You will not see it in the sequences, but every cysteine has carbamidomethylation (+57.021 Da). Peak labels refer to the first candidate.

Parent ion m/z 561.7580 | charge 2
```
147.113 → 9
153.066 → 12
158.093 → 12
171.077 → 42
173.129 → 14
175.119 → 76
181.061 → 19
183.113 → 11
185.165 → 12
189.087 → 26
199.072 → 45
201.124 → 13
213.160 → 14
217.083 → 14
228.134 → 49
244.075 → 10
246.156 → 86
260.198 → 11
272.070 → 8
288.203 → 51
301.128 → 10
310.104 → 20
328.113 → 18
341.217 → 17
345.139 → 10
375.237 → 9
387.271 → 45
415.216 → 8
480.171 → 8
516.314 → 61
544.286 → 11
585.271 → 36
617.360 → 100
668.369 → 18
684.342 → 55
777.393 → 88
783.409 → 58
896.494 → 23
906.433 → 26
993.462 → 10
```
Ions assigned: 158.093: y1-NH3 | 175.119: y1 | 185.165: internal VL-CO | 189.087: a2 | 199.072: b2-H2O | 213.160: internal VL | 217.083: b2 | 288.203: y2 | 328.113: b3-H2O | 387.271: y3 | 516.314: y4 | 617.360: y5 | 777.393: y6 | 906.433: y7 | 993.462: y8
Candidates, best first:
#1 ESECTEVLR: 99%
Formula: C44H75N13O19S
Error: -0.7 ppm
Bonds covered: 8 of 8
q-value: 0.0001
From protein: Solute carrier organic anion transporter family member 1A4 (Slco1a4, O35913)
Neutral mass: 1121.501 Da

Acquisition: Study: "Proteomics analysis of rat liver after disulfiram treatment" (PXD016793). The origin of the sample is Rattus norvegicus. Sample conditions: strain: Sprague-Dawley; material: liver; treatment: disulfiram; dose: 100 mg/kg body weight; medium: standard diet; time: 12 weeks. Proteins were digested with trypsin. Run on Q Exactive, fragmented with HCD.